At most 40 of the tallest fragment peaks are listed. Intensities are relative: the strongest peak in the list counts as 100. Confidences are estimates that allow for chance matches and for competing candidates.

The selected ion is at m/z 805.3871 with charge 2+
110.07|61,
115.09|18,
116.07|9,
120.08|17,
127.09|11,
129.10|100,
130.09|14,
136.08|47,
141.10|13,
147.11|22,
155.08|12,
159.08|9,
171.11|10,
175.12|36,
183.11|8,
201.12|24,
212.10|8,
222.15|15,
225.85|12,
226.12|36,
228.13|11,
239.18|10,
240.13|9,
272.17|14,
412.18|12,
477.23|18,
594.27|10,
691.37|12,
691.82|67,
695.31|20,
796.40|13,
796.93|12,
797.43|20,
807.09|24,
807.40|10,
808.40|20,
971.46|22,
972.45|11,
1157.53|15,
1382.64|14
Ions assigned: imm Y = 136.08; y1 = 175.12; b2 = 228.13; internal PQE[Carbamidomethyl] = 412.18; y8-H2O²⁺ = 477.23; y5 = 594.27; y11²⁺ = 691.82; y6 = 695.31; y7 = 808.40; y8 = 971.46; y9 = 1157.53; y11 = 1382.64
Proposed peptide: LNPQE[Carbamidomethyl]YLTSTAC[Carbamidomethyl]R [0.90]
Formula: C67H108N20O24S; Matched intensity: 35%; Neutral mass: 1608.760 Da; Stretches of unproven order: L1-N2, P3-Q4, S9-C12

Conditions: The sample under study is from Homo sapiens. Digested with trypsin. Run on Q Exactive, fragmented with HCD.